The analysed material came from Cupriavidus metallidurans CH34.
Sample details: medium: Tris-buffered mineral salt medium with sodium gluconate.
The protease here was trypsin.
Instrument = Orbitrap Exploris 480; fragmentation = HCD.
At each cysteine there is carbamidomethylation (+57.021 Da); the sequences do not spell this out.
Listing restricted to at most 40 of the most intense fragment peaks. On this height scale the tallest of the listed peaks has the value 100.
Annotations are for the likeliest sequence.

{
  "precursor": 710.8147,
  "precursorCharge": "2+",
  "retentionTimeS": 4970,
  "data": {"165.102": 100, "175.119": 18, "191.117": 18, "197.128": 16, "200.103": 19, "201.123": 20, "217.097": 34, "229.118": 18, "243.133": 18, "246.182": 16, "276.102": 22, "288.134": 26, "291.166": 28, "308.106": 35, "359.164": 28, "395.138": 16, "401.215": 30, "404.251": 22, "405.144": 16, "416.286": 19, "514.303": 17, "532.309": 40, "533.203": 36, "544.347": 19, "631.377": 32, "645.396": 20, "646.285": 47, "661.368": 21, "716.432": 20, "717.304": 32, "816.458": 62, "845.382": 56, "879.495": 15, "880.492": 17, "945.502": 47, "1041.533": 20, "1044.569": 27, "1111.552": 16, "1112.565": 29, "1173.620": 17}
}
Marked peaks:
* 175.119 = y1+
* 401.215 = y3+
* 514.303 = y4+
* 661.368 = y5+
Assignment: DDGEDDIFLPER
How sure: probable
Mods: none; Elemental formula: C60H89N15O25; Theoretical neutral mass: 1419.6154 Da; Precursor error: -0.4 ppm; Intensity explained: 8%; Cleavages seen: 4 of 11; Organism: Cupriavidus metallidurans; Order not fixed by the main ion series: D1-I7, P10-E11
Probable co-eluting peptide: M[Oxidation]QEQLAQIEVEGQSGAGLVK, charge 3, m/z 711.03; its peaks: y2+ 246.182, b2+ 276.102, b3+ 405.144, y4+ 416.286, b4+ 533.203, y6+ 544.347, y7+ 631.377, b5+ 646.285, y9+ 816.458, b7+ 845.382, y10+ 945.502, y11+ 1044.569